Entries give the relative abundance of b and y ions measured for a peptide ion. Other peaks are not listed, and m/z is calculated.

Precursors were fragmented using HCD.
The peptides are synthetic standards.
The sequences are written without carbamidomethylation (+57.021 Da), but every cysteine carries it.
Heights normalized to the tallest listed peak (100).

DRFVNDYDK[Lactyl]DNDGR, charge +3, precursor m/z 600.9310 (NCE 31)
175.119 100 y1
231.109 12 y4(2+)
232.140 28 y2
259.640 3 b4(2+)
347.167 10 y3
374.175 11 b6(2+)
388.680 13 y6(2+)
419.204 12 b3
446.194 5 y7(2+)
455.706 5 b7(2+)
461.210 24 y4
513.220 1 b8(2+)
518.272 42 b4
527.725 2 y8(2+)
576.237 34 y5
585.239 2 y9(2+)
613.278 4 b9(2+)
632.315 21 b5
747.342 39 b6
776.353 56 y6
785.326 14 b12(2+)
891.380 28 y7
1025.432 6 b8
1169.471 1 y9
1283.513 1 y10

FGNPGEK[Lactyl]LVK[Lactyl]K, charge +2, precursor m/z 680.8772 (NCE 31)
147.113 22 y1
205.097 26 b2
319.140 23 b3
347.229 28 y2
380.252 1 y5(2+)
416.193 1 b4
446.297 9 y3
458.232 1 b8(2+)
473.214 1 b5
473.284 1 y7(2+)
521.811 100 y8(2+)
559.381 10 y4
578.832 4 y9(2+)
602.257 2 b6
607.343 1 y10(2+)
759.497 10 y5
802.373 2 b7
888.540 7 y6
915.457 1 b8
945.562 14 y7
1014.525 2 b9
1042.614 52 y8
1156.657 1 y9
1213.679 7 y10

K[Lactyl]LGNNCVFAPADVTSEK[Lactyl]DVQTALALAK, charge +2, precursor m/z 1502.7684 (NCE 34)
147.113 75 y1
218.150 65 y2
314.207 56 b2
331.234 84 y3
371.229 64 b3
402.271 89 y4
485.272 81 b4
586.392 46 y6
599.315 89 b5
687.440 76 y7
914.567 52 y9
1445.785 49 y13
1929.017 100 y18

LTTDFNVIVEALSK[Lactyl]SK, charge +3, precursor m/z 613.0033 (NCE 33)
147.113 6 y1
215.139 17 b2
234.145 26 y2
317.692 2 y5(2+)
353.211 1 y6(2+)
431.214 10 b4
434.261 40 y3
467.266 2 y8(2+)
521.293 96 y4
578.282 7 b5
634.377 57 y5
692.325 28 b6
705.414 77 y6
791.393 52 b7
834.457 92 y7
904.477 13 b8
933.525 100 y8
1003.546 3 b9
1046.609 24 y9
1132.589 1 b10
1145.678 2 y10
1203.626 1 b11
1259.721 2 y11

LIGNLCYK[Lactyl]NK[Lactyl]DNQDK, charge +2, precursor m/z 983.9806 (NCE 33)
147.113 19 y1
227.175 51 b2
262.140 24 y2
284.197 20 b3
390.198 19 y3
398.240 47 b4
504.241 56 y4
511.324 16 b5
619.268 55 y5
819.384 56 y6
933.427 100 y7
1133.543 85 y8
1296.607 77 y9

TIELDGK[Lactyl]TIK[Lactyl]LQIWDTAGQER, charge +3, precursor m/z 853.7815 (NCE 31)
175.119 86 y1
215.139 13 b2
304.162 14 y2
344.182 3 b3
415.219 2 b7(2+)
489.242 40 y4
538.262 3 y9(2+)
560.279 10 y5
629.314 5 b6
661.326 26 y6
776.353 51 y7
815.433 18 y13(2+)
962.433 100 y8
1075.517 24 y9
1203.575 13 y10
1229.645 3 y20(2+)

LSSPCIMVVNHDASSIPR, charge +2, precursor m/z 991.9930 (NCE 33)
175.119 8 y1
201.123 8 b2
272.172 32 y2
385.208 2 b4
385.256 4 y3
472.288 8 y4
498.746 1 y9(2+)
545.239 11 b5
548.281 2 y10(2+)
559.320 9 y5
597.815 4 y11(2+)
630.357 53 y6
658.323 4 b6
663.335 5 y12(2+)
719.877 4 y13(2+)
745.384 24 y7
789.363 4 b7
799.893 4 y14(2+)
848.419 37 y15(2+)
882.443 32 y8
888.432 2 b8
891.935 11 y16(2+)
935.451 2 y17(2+)
996.486 74 y9
1095.554 100 y10
1194.623 63 y11
1238.602 2 b11
1325.663 92 y12
1353.629 2 b12
1424.666 3 b13
1438.747 26 y13
1598.778 10 y14
1695.831 10 y15
1782.863 2 y16

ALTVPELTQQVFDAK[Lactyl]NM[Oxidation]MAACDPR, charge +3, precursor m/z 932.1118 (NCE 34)
175.119 9 y1
185.128 11 b2
272.172 100 y2
286.176 16 b3
385.245 2 b4
387.199 3 y3
410.676 1 y7(2+)
1081.589 1 b10
1442.753 1 b13

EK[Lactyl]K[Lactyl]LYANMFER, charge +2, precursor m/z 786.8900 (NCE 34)
175.119 18 y1
304.162 5 y2
330.166 13 b2
451.230 8 y3
530.282 17 b3
582.270 8 y4
643.366 1 b4
696.313 17 y5
767.350 51 y6
930.414 100 y7
1043.498 86 y8
1243.614 57 y9

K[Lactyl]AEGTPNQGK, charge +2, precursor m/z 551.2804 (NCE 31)
147.113 33 y1
204.134 26 y2
272.160 100 b2
332.193 11 y3
401.203 52 b3
415.704 6 y8(2+)
458.225 31 b4
478.228 3 b9(2+)
559.272 8 b5
644.336 9 y6
701.358 41 y7
770.368 12 b7
830.400 50 y8
901.437 17 y9
955.448 2 b9